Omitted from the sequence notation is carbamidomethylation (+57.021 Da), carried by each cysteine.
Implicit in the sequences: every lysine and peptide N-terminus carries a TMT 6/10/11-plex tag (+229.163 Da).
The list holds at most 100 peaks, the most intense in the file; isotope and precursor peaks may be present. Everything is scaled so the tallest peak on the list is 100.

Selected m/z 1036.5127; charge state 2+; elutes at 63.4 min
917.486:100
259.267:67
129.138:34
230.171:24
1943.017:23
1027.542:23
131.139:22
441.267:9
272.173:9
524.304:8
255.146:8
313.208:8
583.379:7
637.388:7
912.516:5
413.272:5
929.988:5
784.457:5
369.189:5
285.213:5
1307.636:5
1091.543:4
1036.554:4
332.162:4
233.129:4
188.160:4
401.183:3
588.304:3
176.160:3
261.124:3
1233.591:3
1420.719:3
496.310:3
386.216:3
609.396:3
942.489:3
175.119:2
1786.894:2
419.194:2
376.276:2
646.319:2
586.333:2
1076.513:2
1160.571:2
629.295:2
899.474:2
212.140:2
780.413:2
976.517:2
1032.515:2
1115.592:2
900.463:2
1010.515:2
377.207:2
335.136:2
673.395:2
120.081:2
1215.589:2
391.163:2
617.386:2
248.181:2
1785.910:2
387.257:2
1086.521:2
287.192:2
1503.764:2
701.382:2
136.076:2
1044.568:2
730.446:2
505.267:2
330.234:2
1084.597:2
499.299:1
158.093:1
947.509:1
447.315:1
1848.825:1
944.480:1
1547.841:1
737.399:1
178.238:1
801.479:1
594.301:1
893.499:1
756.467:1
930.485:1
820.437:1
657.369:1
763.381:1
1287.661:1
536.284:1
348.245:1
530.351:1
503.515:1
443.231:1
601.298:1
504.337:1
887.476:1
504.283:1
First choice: M(ox)QM(ox)IFQDPYASLNPR
Certainty: 99%
PTMs: oxidation on M1 and oxidation on M3; Molecular formula: C88[13C]4H143N22[15N]O27S2; Calculated mass: 2071.0070 Da; Mass error: +1.9 ppm; Intensity explained: 50%; Backbone bonds with an ion: 14 of 14; Source protein: Oligopeptide transport ATP-binding protein OppF (oppF, P24137); Taxon: Bacillus subtilis; Precursor neutral mass: 2071.011 Da; Order not fixed by the main ion series: none
Identified fragments: [(917.486, "y8+"), (129.138, "reporter ion"), (230.171, "cleaved tag"), (131.139, "reporter ion"), (441.267, "b2-CH4SO+"), (272.173, "y2+"), (255.146, "y2-NH3+"), (369.189, "y3-NH3+"), (1307.636, "y11+"), (1091.543, "b7-CH4SO+"), (332.162, "PYA internal"), (588.304, "b3-CH4SO+"), (1420.719, "y12+"), (386.216, "y3+"), (175.119, "y1+"), (419.194, "PYAS internal"), (646.319, "PYASLN internal"), (586.333, "y5+"), (1160.571, "y10+"), (899.474, "y8-H2O+"), (976.517, "b6-CH4SO+"), (1032.515, "y9+"), (900.463, "y8-NH3+"), (377.207, "b1+"), (120.081, "imm(F)"), (391.163, "FQD internal"), (1503.764, "y13-CH4SO+"), (701.382, "b4-CH4SO+"), (136.076, "imm(Y)"), (505.267, "b2+"), (499.299, "y4+"), (158.093, "y1-NH3+"), (820.437, "y7+"), (657.369, "y6+")]

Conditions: The sample material stems from Bacillus subtilis PY79. Sample conditions: strain: PY79; material: mature spores; extract: high pH reversed-phase peptide fraction; fraction: 4. Enzymatic digestion was performed using trypsin. Instrument for these spectra: Orbitrap Fusion.